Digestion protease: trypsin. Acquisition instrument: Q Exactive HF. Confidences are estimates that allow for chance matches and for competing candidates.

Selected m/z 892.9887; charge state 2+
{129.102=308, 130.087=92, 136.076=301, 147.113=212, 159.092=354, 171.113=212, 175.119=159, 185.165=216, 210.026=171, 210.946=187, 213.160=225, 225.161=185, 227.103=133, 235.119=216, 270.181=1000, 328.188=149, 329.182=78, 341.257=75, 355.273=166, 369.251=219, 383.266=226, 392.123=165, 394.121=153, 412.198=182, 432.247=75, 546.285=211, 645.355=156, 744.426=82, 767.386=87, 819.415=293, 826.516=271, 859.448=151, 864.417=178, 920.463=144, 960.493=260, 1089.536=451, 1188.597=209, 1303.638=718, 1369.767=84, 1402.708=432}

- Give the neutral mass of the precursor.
  That works out to 1783.963 Da: (m/z − 1.00728) × 2.

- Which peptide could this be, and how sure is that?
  {"IGVLVDVETDVVNDAVK": 0.99}

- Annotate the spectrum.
  147.113 [y1] | 432.247 [y4] | 546.285 [y5] | 645.355 [y6] | 744.426 [y7] | 859.448 [y8] | 960.493 [y9] | 1089.536 [y10] | 1188.597 [y11] | 1303.638 [y12] | 1402.708 [y13] | 171.113 [b2] | 270.181 [b3] | 383.266 [b4] | 129.102 [y1-H2O] | 130.087 [y1-NH3] | 355.273 [a4] | 185.165 [internal VL-CO] | 213.160 [internal VL] | 328.188 [internal LVD] | 369.251 [internal GVLV]

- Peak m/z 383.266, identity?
  mz=383.266; ion=b4; description=the first 4 residues (IGVL), charge 1+

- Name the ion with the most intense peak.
  The peak at m/z 270.181 belongs to b3, i.e. the first 3 residues (IGV), charge 1+.